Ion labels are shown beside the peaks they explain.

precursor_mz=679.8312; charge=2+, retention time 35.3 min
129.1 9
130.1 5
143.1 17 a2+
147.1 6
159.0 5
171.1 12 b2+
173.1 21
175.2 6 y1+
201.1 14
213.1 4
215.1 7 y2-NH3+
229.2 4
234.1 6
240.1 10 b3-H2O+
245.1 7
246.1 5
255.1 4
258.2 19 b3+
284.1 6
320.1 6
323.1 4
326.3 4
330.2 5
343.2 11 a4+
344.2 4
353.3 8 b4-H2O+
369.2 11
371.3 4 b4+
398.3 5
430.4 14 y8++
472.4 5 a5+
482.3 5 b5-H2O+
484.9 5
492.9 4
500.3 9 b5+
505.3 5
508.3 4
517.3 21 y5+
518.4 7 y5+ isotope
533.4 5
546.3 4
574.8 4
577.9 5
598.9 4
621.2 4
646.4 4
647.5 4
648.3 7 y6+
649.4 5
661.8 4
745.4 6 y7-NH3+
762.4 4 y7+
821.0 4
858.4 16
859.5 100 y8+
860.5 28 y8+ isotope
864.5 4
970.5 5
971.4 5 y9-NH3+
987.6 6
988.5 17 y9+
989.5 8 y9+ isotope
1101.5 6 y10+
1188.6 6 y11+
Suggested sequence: GISIEPNMPGMGR, almost certain
Precursor mass error: -0.3 ppm; Explained intensity: 60%; Taxon: Nitratidesulfovibrio vulgaris; Order not fixed by the main ion series: G1-I2, P9-G12

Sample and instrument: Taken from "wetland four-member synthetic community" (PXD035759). The proteins had been digested by trypsin. Fragmentation: HCD; instrument: LTQ Orbitrap Elite. Expect fragment mass errors of up to 0.5 m/z.